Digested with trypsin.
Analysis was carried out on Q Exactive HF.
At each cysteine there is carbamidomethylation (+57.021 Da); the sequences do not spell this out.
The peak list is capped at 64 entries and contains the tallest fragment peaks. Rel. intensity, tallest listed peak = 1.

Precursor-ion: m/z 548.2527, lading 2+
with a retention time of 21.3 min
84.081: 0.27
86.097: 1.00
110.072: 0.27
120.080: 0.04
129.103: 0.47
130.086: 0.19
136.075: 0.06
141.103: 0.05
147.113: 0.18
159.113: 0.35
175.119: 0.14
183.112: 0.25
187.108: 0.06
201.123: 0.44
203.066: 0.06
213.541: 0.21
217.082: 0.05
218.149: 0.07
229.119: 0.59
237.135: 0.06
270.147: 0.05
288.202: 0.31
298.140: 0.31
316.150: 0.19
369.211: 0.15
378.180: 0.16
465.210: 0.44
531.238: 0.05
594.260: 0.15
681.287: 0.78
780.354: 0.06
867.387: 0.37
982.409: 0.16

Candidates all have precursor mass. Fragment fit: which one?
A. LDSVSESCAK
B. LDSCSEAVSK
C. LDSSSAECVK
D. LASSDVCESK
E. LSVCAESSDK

Best fit: A
b and y ions matched in the spectrum: 11 for A, 6 for B, 6 for C, 2 for D and 3 for E.

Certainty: 99%
Peaks accounted for:
86.097 imm L/I
681.287 y6
229.119 b2
129.103 y1-H2O
465.210 y4
201.123 a2
867.387 y8
159.113 int SV-CO
298.140 b3-H2O
84.081 imm K-NH3
316.150 b3
130.086 y1-NH3
147.113 y1
378.180 y3
982.409 y9
594.260 y5
218.149 y2
203.066 int DS
187.108 int SV
780.354 y7
217.082 int SE